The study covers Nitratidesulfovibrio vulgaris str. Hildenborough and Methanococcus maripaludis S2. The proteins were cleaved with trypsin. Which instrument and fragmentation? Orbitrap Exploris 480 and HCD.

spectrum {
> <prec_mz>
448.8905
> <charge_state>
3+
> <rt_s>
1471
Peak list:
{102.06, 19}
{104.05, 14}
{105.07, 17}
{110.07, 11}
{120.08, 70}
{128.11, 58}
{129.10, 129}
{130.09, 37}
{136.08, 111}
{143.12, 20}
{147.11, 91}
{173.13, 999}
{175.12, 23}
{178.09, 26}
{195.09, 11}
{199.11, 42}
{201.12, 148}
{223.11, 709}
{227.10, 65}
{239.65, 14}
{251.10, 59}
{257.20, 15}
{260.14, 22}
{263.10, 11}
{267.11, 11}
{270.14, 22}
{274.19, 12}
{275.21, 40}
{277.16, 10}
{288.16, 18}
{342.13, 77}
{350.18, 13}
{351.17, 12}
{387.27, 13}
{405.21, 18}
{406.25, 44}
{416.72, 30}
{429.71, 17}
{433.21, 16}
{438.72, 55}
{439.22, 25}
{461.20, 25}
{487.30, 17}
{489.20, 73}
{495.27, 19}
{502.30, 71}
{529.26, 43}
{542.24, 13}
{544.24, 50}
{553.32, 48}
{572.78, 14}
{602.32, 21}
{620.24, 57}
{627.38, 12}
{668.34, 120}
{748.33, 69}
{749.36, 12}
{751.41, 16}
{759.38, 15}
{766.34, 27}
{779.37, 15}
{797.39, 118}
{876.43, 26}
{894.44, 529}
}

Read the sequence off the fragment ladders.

Precursor (3+) at m/z 448.8905: neutral mass 1343.650 Da.

y series read C-terminus first; origin at water plus a proton (19.018):
y1 147.11: +128.09 = K
y2 275.21: +128.10 = K
y3 406.25: +131.04 = M
y4 553.32: +147.07 = F
y5 668.34: +115.02 = D
y6 797.39: +129.05 = E
y7 894.44: +97.05 = P
Delta mass, final y ion to intact peptide (MH+): 450.22 = a gap of unknown composition

Series: b; read from: N-terminus; start: a proton (1.007):
b2 201.12: +200.11 = tentatively L/I + S, or T + V, order unknown
b3 288.16: +87.04 = S

The complement of y 894.44 lies 163.06 from b 288.16: Y

Combined: (200.11 Da)SYPEDFMKK. These steps give only the mass of each gap.

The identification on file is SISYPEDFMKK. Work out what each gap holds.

- SI: calculated 200.116, observed 200.11
The whole peptide comes to 1343.643 Da, against 1343.650 measured.

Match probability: 0.99
Matched peaks:
173.13  a(2)
223.11  internal SY-CO
894.44  y(7)
201.12  b(2)
129.10  y(1)-H2O
668.34  y(5)
797.39  y(6)
136.08  Y immonium
147.11  y(1)
342.13  internal PED
489.20  internal PEDF
120.08  F immonium
748.33  internal PEDFMK
227.10  internal PE
251.10  internal SY
620.24  internal PEDFM
438.72  y(7)-H2O(2+)
553.32  y(4)
406.25  y(3)
529.26  y(8)(2+)
199.11  internal PE-CO
275.21  y(2)
130.09  y(1)-NH3
876.43  y(7)-H2O
439.22  y(7)-NH3(2+)
270.14  b(3)-H2O
260.14  internal MK
102.06  E immonium
288.16  b(3)
433.21  b(4)-H2O
257.20  y(2)-H2O
779.37  y(6)-H2O
104.05  M immonium
572.78  y(9)(2+)
263.10  internal DF
277.16  y(4)(2+)